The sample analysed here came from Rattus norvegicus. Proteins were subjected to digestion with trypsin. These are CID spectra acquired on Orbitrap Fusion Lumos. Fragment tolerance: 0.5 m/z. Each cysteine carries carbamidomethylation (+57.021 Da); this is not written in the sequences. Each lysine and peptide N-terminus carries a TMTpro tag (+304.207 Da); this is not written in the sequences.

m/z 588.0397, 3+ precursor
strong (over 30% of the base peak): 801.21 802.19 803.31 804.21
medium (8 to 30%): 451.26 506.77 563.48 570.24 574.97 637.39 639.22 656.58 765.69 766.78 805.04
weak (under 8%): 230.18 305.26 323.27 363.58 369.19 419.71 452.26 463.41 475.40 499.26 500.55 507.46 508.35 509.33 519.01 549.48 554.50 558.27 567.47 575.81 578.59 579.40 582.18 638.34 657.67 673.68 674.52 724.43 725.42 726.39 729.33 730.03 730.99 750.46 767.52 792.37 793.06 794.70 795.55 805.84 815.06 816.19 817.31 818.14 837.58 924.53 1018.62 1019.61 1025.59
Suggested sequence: KTSSLWK, probability 0.90
PTMs: only the fixed ones
Chemical formula: C63[13C]21H139N13[15N]6O20
Error: +0.1 ppm
Bond coverage: 6 of 6
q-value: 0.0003
Observed mass: 1761.097 Da
Order not fixed by the main ion series: none
Peak assignments: b5²⁺ at 563.48, y2 at 637.39, y1 at 451.26, b4²⁺ at 506.77, b6²⁺ at 656.58, y4 at 837.58, y2 13C at 638.34, y3 at 750.46, y6 at 1025.59, y5 at 924.53, y1 13C at 452.26